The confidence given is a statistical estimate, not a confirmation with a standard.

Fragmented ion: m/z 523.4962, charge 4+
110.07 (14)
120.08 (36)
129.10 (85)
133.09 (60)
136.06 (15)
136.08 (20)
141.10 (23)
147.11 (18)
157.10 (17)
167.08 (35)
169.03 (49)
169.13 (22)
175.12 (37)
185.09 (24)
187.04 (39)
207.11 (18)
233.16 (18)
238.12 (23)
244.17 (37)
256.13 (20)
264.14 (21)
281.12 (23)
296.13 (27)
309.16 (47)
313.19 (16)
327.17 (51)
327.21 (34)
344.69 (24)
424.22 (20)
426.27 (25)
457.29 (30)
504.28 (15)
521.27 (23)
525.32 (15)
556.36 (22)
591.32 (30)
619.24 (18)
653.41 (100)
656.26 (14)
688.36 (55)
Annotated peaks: 129.10 (y(1)-H2O) | 147.11 (y(1)) | 244.17 (y(2)) | 327.21 (y(6)²⁺) | 457.29 (y(4)) | 556.36 (y(5)) | 653.41 (y(6))
Candidate peptides: {"EGS(ph)VPNS(ph)PAPSAALPVGRPK": 0.50, "EGSVPNS(ph)PAPS(ph)AALPVGRPK": 0.25, "EGS(ph)VPNSPAPS(ph)AALPVGRPK": 0.10}
The peaks do not settle the modification site.
Source protein: Translation initiation factor 4B (NCU00457, Q7RXY7); Organism: Neurospora crassa

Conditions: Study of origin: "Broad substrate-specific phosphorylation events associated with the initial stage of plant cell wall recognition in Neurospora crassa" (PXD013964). The sample was prepared from Neurospora crassa. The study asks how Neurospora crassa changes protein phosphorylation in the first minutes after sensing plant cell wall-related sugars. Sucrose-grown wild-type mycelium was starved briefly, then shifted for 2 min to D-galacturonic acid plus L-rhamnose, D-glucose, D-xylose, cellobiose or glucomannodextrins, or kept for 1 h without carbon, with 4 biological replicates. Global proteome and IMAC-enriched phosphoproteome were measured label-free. Sample details: strain: FGSC 2489; genotype: wild type; medium: Vogel's salts, pre-grown on 2% sucrose; treatment: D-galacturonic acid + L-rhamnose; dose: 1 mM each; time: 2 minute; extract: IMAC phosphopeptide enrichment. Protein digestion was performed with trypsin. Instrument for these spectra: Q Exactive.